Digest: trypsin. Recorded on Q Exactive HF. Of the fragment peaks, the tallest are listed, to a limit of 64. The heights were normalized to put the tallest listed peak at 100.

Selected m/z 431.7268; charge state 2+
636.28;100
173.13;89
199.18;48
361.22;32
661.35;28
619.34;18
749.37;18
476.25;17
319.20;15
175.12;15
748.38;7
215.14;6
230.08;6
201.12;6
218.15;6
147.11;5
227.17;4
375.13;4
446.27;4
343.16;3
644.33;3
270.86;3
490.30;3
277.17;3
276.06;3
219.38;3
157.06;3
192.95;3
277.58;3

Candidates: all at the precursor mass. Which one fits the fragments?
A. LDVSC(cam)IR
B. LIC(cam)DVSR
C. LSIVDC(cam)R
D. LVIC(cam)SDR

B
Match counts for b and y ions: 2 for A, 6 for B, 3 for C and 2 for D.

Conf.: 0.99
Fragment matches: y5 (636.28), a2 (199.18), y3 (361.22), y6 (749.37), y4 (476.25), y1 (175.12), b2 (227.17), int C(cam)DV (375.13), int C(cam)D (276.06)